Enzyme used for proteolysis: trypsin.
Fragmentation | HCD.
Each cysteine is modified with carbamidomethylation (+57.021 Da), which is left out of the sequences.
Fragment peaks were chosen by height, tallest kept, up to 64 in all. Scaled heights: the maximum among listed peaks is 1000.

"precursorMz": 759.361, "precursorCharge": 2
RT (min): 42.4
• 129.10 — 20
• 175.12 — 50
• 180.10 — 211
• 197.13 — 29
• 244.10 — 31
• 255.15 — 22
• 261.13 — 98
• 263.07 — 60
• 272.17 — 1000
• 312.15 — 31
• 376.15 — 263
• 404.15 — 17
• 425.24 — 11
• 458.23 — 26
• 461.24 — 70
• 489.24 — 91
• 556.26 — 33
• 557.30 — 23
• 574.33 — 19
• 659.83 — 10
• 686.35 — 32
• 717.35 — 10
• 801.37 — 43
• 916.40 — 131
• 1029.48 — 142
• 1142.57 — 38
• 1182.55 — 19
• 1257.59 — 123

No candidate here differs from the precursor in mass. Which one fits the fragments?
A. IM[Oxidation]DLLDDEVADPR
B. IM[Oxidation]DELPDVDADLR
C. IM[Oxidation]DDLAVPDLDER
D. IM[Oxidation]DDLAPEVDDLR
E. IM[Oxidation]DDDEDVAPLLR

Answer: A, IM[Oxidation]DLLDDEVADPR. Per candidate, the matched b and y ions number 14 for A, 5 for B, 5 for C, 5 for D and 5 for E.

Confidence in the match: 99%
Fragment assignments:
ion	m/z
y1	175.12
b2-CH4SO	197.13
y2-NH3	255.15
b2	261.13
M[Oxidation]D internal	263.07
y2	272.17
b3-CH4SO	312.15
b3	376.15
b4-CH4SO	425.24
y4	458.23
a4	461.24
b4	489.24
y5	557.30
y6	686.35
b6	717.35
y7	801.37
y8	916.40
y9	1029.48
y10	1142.57
b11-CH4SO	1182.55
y11	1257.59